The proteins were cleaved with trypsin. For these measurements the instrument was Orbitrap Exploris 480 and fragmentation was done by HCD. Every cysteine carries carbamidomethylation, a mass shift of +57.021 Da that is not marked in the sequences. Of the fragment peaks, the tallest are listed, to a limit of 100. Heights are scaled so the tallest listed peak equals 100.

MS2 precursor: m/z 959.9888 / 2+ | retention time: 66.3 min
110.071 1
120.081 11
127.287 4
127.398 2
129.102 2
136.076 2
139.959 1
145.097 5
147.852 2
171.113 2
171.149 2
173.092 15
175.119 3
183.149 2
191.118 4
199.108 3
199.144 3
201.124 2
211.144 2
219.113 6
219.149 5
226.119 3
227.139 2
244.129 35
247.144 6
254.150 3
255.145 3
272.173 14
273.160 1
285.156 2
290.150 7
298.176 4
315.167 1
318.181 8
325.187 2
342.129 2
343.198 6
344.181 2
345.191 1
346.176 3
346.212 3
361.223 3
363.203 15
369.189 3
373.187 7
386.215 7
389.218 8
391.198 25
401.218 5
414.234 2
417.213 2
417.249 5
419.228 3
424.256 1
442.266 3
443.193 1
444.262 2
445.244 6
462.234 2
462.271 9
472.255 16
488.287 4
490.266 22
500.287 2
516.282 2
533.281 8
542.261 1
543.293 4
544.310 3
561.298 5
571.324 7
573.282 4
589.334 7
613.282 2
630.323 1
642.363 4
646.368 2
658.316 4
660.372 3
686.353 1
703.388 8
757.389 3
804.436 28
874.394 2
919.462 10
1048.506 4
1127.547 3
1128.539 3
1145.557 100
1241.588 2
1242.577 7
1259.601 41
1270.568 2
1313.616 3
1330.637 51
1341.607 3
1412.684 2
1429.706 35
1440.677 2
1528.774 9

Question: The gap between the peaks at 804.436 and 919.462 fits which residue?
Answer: The separation is 115.026, consistent with aspartate (D) at residue mass 115.027.

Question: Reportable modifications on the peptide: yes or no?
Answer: No, none to report.

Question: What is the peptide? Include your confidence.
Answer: TAAFVVANPEDTGIFNPR (confidence 0.99)

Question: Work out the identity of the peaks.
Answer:
Imm-F	120.081
a_2	145.097
int VA	171.113
int VV-CO	171.149
b_2	173.092
y_1	175.119
int AF-CO	191.118
int VV	199.144
int AF	219.113
int FV-CO	219.149
b_3-H2O	226.119
b_3	244.129
int FV	247.144
y_2-NH3	255.145
y_2	272.173
int VAN	285.156
int AAF	290.150
int AFV	318.181
int PED	342.129
int FVV	346.212
a_4	363.203
y_3-NH3	369.189
b_4-H2O	373.187
y_3	386.215
int AAFV	389.218
b_4	391.198
int AFVV	417.249
int TGIF	419.228
a_5	462.271
b_5-H2O	472.255
b_5	490.266
y_4	533.281
b_6-H2O	571.324
y_10²⁺	573.282
b_6	589.334
int PEDTGI	613.282
b_7-H2O	642.363
y_5	646.368
b_7	660.372
y_6	703.388
b_8-NH3	757.389
y_7	804.436
y_8	919.462
y_9	1048.506
y_10-H2O	1127.547
y_10-NH3	1128.539
y_10	1145.557
y_11-H2O	1241.588
y_11-NH3	1242.577
y_11	1259.601
y_12-NH3	1313.616
y_12	1330.637
y_13-NH3	1412.684
y_13	1429.706
y_14	1528.774

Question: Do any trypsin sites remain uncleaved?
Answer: Zero missed sites.